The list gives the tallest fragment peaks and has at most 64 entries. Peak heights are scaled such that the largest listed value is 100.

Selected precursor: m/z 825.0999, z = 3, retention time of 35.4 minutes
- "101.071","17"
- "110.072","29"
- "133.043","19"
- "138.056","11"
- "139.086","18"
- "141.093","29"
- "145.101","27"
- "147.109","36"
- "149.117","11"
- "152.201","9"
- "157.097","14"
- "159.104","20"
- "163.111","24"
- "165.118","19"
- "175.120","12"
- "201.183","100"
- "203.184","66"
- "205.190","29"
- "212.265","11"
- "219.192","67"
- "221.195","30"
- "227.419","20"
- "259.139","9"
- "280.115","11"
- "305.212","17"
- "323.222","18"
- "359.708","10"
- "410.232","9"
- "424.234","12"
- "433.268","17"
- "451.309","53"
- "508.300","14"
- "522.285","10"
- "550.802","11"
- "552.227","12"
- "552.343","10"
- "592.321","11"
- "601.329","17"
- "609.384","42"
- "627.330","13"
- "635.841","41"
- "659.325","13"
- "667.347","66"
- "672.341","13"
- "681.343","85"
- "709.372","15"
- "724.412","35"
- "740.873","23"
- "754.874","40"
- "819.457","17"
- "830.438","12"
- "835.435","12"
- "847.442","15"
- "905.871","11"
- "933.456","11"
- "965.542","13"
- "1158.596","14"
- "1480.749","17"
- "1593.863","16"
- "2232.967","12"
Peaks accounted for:
m/z 101.071: imm Q
m/z 133.043: imm C(cam)
m/z 305.212: cleaved tag
m/z 359.708: b3^2
m/z 424.234: b4^2
m/z 433.268: b1
m/z 451.309: y1
m/z 522.285: b6^2
m/z 550.802: b7^2
m/z 592.321: b8-H2O^2
m/z 601.329: b8^2
m/z 609.384: y3
m/z 672.341: b9-H2O^2
m/z 681.343: b9^2
m/z 724.412: y4
m/z 754.874: b10^2
m/z 819.457: a4
m/z 830.438: b4-NH3
m/z 835.435: y5-NH3
m/z 847.442: b4
m/z 965.542: y6
First choice: [+304.2054]-QEREPVGTC[+57.0215]FLQDGTK[+304.2054], confident, 99%
Modifications: an iTRAQ 8-plex tag on the N-terminus, carbamidomethylation on C9 and an iTRAQ 8-plex tag on K16; Calculated monoisotopic mass: 2472.2892 Da; Mass error: -4.6 ppm; Explained intensity: 34%; Bonds covered: 11 of 15; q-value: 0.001; Stretches of unproven order: E2-R3, P5-V6, L11-Q12, G14-T15

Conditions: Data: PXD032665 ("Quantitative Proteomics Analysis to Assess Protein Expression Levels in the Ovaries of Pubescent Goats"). The sample was obtained from Capra hircus. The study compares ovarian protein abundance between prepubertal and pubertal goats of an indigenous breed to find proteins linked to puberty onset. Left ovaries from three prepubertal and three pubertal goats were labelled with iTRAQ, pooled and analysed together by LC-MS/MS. Protease: trypsin. Recorded on Q Exactive HF.